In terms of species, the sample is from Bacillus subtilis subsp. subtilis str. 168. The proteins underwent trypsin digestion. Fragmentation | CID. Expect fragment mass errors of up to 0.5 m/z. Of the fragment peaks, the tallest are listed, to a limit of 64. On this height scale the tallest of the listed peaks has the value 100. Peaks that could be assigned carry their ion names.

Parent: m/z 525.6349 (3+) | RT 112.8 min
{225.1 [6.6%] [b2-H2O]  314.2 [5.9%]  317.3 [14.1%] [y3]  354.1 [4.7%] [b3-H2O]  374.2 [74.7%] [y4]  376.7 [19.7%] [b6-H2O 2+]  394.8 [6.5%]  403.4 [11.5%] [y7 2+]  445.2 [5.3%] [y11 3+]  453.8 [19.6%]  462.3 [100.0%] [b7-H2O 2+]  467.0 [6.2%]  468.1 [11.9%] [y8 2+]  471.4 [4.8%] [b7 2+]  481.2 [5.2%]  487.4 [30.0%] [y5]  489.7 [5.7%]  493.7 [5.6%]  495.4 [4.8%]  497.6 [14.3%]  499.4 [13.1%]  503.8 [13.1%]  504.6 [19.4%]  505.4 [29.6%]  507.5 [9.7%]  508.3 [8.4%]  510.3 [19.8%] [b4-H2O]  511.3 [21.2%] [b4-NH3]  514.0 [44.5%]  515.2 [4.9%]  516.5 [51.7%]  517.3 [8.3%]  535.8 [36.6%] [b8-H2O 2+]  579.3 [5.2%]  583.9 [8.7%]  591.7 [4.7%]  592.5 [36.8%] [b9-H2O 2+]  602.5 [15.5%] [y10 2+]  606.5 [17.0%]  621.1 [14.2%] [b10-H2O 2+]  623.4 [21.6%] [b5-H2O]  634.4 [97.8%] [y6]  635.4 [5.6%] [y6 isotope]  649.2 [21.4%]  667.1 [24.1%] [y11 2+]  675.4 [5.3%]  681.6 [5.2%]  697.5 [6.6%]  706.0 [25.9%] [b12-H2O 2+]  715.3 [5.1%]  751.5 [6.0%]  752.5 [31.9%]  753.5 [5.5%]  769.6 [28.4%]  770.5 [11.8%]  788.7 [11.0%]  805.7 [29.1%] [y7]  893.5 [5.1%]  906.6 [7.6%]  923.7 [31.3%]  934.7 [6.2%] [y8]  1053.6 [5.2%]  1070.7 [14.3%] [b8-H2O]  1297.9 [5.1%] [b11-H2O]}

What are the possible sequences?
ELERLEK(+43.01)FLGGIK, 90%

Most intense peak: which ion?
The annotation at m/z 462.3 is b7-H2O 2+, which stands for the first 7 residues (ELERLEK), charge 2+ after loss of water.